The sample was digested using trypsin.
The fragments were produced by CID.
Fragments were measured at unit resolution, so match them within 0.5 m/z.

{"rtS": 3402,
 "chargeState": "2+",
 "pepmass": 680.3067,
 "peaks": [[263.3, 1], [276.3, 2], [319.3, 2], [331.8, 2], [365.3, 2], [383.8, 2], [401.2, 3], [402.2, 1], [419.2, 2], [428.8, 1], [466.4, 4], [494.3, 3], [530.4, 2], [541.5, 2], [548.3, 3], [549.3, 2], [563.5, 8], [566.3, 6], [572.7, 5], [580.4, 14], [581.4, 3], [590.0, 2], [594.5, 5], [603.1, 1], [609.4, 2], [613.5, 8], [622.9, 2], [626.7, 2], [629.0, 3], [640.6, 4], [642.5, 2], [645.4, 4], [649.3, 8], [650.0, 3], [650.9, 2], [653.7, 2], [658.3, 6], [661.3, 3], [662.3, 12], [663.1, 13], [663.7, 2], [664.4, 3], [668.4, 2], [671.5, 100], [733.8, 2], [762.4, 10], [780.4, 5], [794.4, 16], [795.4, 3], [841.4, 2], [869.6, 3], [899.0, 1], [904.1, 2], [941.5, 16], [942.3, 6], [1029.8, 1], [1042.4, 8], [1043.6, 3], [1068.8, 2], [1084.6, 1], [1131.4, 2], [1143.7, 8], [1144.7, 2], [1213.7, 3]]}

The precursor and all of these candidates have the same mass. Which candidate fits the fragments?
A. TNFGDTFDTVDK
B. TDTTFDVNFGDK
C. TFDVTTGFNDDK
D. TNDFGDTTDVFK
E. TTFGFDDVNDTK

Option B. Match counts for b and y ions: 3 for A, 12 for B, 2 for C, 6 for D and 1 for E.

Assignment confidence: 99%
Peak labels:
319.3 → y3
401.2 → b4-H2O
466.4 → y4
548.3 → b5-H2O
563.5 → y10-H2O++
566.3 → b5
580.4 → y5
581.4 → y5 isotope
661.3 → y6-H2O
662.3 → y6-NH3
671.5 → precursor-H2O++
762.4 → b7-H2O
780.4 → b7
794.4 → y7
795.4 → y7 isotope
941.5 → y8
942.3 → y8 isotope
1042.4 → y9
1043.6 → y9 isotope
1143.7 → y10
1144.7 → y10 isotope
1213.7 → b11